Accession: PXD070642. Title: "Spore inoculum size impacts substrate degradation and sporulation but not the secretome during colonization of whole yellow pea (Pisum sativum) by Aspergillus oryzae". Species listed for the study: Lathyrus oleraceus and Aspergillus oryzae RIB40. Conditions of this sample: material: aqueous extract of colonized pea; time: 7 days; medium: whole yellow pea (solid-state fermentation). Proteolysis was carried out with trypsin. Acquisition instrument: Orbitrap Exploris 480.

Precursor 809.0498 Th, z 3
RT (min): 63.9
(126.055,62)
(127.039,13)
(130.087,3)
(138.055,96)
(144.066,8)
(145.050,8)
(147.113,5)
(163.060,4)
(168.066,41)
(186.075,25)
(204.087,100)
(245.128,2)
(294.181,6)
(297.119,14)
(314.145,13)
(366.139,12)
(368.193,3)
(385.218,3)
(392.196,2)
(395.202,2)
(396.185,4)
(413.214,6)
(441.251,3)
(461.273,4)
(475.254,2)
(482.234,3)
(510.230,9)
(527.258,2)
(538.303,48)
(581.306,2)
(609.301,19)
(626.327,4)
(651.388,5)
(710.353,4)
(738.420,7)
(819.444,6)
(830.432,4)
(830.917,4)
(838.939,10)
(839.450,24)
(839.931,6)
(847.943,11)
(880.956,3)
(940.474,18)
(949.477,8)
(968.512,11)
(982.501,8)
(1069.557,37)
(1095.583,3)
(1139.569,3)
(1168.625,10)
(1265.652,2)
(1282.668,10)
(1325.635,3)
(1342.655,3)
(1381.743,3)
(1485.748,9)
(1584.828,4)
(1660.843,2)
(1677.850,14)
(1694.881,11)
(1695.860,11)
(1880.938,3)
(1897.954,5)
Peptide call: QGQVN[Glycan:HexNAc2Hex2]VTETSLPFFK
Confidence in the match: 90%
Modified residues: an N-glycan of composition HexNAc2Hex2 on N5
Calculated mass: 2424.1319 Da
Intensity explained: 70%
Bond coverage: 11 of 14
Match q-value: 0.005
From protein: glucan 1,4-alpha-glucosidase (AO090003000321, Q2ULP9)
Position in protein: 365-379
Protein's organism: Aspergillus oryzae
Measured neutral mass: 2424.128 Da
Peak labels: 130.087 is y1-17; 138.055 is oxonium HexNAc fragment; 144.066 is oxonium HexNAc fragment; 147.113 is y1; 168.066 is oxonium HexNAc-2H2O; 186.075 is oxonium HexNAc-H2O; 204.087 is oxonium HexNAc; 245.128 is int PF; 294.181 is y2; 297.119 is b3-17; 314.145 is b3; 366.139 is oxonium HexHexNAc; 385.218 is a4; 392.196 is int PFF; 395.202 is b4-18; 396.185 is b4-17; 413.214 is b4; 441.251 is y3; 510.230 is b5-17; 527.258 is b5; 538.303 is y4; 609.301 is b6-17; 626.327 is b6; 651.388 is y5; 710.353 is b7-17; 738.420 is y6; 847.943 is Y0^2+; 949.477 is Y1^2+; 968.512 is y8; 1069.557 is y9; 1139.569 is b11-18; 1168.625 is y10; 1265.652 is y11-17; 1282.668 is y11; 1381.743 is y12; 1694.881 is Y0; 1897.954 is Y1